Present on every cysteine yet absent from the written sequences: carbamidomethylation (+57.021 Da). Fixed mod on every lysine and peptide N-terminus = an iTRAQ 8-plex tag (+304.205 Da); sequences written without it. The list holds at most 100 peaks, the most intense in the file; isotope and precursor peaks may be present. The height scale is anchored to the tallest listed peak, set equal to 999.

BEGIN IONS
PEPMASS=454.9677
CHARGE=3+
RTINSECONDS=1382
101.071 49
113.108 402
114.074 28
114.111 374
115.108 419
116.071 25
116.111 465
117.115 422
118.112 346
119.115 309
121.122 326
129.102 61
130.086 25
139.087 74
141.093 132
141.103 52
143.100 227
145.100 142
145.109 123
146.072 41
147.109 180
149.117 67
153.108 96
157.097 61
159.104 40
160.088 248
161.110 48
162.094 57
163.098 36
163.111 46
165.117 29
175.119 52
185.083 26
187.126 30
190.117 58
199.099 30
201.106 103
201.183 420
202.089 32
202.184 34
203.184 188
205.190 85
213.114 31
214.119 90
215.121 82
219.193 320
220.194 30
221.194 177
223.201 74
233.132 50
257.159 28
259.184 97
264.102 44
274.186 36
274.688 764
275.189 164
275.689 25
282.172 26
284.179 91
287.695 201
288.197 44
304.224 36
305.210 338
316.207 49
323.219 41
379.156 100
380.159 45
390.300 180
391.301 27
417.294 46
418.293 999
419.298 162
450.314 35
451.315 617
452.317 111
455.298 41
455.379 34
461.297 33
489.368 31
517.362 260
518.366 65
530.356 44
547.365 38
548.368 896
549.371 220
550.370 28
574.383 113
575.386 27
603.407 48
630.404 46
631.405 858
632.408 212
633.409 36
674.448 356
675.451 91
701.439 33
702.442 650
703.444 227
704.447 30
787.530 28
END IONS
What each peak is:
| m/z | ion |
|---|---|
| 451.315 | y1 +K |
| 548.368 | y2 +P |
| 274.688 | y2^2 |
| 418.293 | b1 +I |
| 517.362 | b2 +V |
| 574.383 | b3 +G |
| 631.405 | b4 +G |
| 702.442 | b5 +A |
| 530.356 | y2-H2O |
| 390.300 | a1 |
| 489.368 | a2 |
| 603.407 | a4 |
| 674.448 | a5 |
| 129.102 | internal-VG-CO |
| 157.097 | internal-VG |
| 214.119 | internal-VGG |
| 305.210 | whole tag |
| 113.108 | reporter ion |
| 114.111 | reporter ion |
| 115.108 | reporter ion |
| 116.111 | reporter ion |
| 117.115 | reporter ion |
| 118.112 | reporter ion |
| 119.115 | reporter ion |
| 121.122 | reporter ion |
| 275.189 | y2^2 M+1 |
| 275.689 | y2^2 M+2 |
| 391.301 | a1 M+1 |
| 419.298 | b1 M+1 |
| 452.317 | y1 M+1 |
| 518.366 | b2 M+1 |
| 549.371 | y2 M+1 |
| 550.370 | y2 M+2 |
| 575.386 | b3 M+1 |
| 632.408 | b4 M+1 |
| 633.409 | b4 M+2 |
| 675.451 | a5 M+1 |
| 703.444 | b5 M+1 |
| 704.447 | b5 M+2 |
Proposed sequence: IVGGAIPK [confident, 99%]
Mods: only the fixed ones; Molecular formula: C49[13C]14H111N15[15N]2O15; Monoisotopic mass: 1361.8856 Da; Precursor error: -3.2 ppm; Matched intensity: 69%; Backbone bonds with an ion: 7 of 7; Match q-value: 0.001; Organism: Microcystis aeruginosa; Observed mass: 1361.881 Da

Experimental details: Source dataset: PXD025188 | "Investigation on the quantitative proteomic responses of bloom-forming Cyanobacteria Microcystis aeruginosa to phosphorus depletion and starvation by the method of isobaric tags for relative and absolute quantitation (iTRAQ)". Derived from Microcystis aeruginosa. Proteolysis was carried out with trypsin. Instrument: Q Exactive HF; fragmentation: HCD.